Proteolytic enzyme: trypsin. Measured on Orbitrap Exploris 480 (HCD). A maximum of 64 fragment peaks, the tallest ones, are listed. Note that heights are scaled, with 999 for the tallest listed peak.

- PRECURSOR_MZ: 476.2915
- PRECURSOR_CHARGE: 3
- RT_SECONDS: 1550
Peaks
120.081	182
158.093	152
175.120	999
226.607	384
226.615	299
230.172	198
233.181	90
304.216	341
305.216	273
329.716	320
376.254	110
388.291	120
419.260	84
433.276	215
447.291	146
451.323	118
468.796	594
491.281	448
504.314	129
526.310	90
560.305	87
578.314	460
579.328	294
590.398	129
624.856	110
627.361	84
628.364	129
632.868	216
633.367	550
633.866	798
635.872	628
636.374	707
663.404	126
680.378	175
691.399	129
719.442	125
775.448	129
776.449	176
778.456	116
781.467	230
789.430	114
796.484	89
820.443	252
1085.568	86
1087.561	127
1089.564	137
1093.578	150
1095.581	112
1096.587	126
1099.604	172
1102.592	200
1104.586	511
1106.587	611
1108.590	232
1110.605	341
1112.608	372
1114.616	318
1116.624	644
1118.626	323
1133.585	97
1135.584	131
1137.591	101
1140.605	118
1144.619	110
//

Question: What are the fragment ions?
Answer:
ion	m/z
y1 +R	175.120
y2++ +K[+304.2071]	304.216
y5++ +SIE	468.796
y6++ +D	526.310
b1 +[+304.2071]-A	376.254
b2 +D	491.281
b3 +S	578.314
b4 +I	691.399
b5 +E	820.443
y1-NH3	158.093
y2-NH3	590.398
y3-NH3	719.442
b3-H2O	560.305
a4	663.404
intact tag	305.216

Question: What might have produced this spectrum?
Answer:
- [+304.2071]-ADSIEK[+304.2071]R	very high, 99%

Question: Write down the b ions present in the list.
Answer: b1, b2, b3, b4 and b5.

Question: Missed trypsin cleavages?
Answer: 1 found, after K6.